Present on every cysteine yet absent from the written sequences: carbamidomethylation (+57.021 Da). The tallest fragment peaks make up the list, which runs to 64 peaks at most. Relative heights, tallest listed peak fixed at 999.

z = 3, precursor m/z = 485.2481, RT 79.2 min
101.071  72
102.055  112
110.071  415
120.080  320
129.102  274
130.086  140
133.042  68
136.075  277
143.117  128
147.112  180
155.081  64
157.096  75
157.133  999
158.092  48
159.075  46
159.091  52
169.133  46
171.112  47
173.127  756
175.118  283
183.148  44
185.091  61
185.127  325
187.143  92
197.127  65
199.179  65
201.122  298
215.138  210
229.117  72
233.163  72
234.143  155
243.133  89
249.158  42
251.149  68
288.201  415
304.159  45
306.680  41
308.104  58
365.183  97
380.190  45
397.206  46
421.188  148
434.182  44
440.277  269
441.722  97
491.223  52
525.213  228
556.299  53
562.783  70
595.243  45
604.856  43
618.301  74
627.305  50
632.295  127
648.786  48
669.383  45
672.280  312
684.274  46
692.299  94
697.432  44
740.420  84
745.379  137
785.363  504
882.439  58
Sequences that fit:
1) SLELEHLNDDLR (confidence 99%)
Modified residues: none; Molecular formula: C61H100N18O23; Matched intensity: 31%; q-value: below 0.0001; Order not shown by the fragments: S1-L2, L4-E5, N8-D10
Annotated peaks:
175.118: y1
288.201: y2
632.295: y5
745.379: y6
882.439: y7
441.722: y7++
562.783: y9++
627.305: y10++
201.122: b2
158.092: y1-NH3
618.301: y10-H2O++
173.127: a2
380.190: internal LEH
102.055: Imm-E
110.071: Imm-H

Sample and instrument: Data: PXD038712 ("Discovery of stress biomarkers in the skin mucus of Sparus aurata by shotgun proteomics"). The sample was sourced from Sparus aurata. The sample: material: skin mucus; treatment: hypoxia. Proteolysis was carried out with trypsin. MS instrument: Q Exactive.